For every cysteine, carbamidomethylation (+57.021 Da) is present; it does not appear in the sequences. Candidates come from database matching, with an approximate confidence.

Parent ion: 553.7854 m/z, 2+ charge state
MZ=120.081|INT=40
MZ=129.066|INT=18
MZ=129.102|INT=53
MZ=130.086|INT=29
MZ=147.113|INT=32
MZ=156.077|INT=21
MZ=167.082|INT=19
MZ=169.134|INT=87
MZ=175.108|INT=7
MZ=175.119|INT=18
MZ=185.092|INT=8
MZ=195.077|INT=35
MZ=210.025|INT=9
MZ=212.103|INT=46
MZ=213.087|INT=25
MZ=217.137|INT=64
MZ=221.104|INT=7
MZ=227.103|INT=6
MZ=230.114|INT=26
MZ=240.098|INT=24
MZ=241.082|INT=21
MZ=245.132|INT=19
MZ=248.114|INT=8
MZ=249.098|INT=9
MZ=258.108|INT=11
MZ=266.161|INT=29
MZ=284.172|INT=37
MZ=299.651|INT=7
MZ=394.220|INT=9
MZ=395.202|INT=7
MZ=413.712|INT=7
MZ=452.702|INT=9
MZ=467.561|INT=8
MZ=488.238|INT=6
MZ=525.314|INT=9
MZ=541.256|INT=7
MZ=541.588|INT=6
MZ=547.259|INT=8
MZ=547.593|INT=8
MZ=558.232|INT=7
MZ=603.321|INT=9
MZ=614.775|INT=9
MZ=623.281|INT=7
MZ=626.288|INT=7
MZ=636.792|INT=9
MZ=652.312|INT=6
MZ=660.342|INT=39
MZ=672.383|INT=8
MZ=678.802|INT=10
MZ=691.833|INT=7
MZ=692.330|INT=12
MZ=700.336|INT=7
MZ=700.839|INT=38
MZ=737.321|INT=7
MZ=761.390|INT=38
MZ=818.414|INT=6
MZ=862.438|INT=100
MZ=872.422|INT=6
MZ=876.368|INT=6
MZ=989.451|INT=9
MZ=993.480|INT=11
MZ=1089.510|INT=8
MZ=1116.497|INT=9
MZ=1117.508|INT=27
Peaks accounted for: 175.119 y1; 603.321 y5; 660.342 y6; 761.390 y7; 862.438 y8; 993.480 y9; 245.132 b2; 488.238 y9-H2O(2+); 217.137 a2
Proposed sequence: LMTTGNNTVR [99%]
Calculated monoisotopic mass: 1105.5550 Da | Bond coverage: 6 of 9 | Protein match: Ubiquitin-conjugating enzyme E2 Z (UBE2Z, Q9H832) | Neutral mass: 1105.556 Da

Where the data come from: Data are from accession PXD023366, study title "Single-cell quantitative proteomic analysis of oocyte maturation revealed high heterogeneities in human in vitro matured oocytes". The sample is from Homo sapiens. Experimental condition: material: oocyte (single cell); time: metaphase II; treatment: in vivo maturation. Enzyme: trypsin. Mass spectrometer Q Exactive HF, fragmentation HCD.